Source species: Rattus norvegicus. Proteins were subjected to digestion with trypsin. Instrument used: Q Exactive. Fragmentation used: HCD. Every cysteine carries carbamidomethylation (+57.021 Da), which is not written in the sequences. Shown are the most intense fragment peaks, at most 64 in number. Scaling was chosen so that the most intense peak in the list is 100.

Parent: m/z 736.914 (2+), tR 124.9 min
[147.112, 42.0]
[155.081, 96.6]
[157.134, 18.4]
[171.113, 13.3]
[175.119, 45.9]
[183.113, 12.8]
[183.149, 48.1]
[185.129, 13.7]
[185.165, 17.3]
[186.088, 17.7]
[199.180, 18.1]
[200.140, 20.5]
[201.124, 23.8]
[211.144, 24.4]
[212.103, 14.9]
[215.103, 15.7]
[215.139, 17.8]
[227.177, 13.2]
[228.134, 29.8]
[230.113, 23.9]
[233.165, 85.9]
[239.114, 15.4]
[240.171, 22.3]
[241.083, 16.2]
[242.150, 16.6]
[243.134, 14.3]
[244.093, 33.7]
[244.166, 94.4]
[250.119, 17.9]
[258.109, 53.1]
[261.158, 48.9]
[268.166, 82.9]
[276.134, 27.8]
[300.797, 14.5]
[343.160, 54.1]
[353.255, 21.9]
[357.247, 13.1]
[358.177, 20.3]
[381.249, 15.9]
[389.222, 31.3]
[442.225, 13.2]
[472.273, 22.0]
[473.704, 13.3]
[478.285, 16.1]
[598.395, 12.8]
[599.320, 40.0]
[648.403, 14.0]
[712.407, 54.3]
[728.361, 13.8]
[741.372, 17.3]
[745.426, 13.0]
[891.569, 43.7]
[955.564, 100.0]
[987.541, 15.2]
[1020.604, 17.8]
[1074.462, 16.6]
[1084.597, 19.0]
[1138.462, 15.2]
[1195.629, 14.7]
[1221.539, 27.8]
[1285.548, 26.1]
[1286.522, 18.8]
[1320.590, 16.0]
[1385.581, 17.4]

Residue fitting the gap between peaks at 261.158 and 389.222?
Peak-to-peak difference 128.064; matches glutamine (Q), residue mass 128.059.

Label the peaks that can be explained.
147.11 [y1], 233.17 [a2], 244.17 [y2], 261.16 [b2], 357.25 [y3], 358.18 [int(PLM[Oxidation])], 389.22 [b3], 478.29 [y8²⁺], 598.40 [y5], 599.32 [int(PLM[Oxidation]LQ)], 712.41 [int(PLM[Oxidation]LQI)], 745.43 [y6], 891.57 [y8-CH4SO], 955.56 [y8], 1020.60 [y9-CH4SO], 1084.60 [y9], 1195.63 [y10-NH3]

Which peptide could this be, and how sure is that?
LFQEPLM[Oxidation]LQIPK (near certain)

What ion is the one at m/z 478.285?
The ion at m/z 478.285 is y8²⁺, corresponding to the last 8 residues (PLMLQIPK), charge 2+.

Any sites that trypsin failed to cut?
There are none.

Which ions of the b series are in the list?
b2 and b3.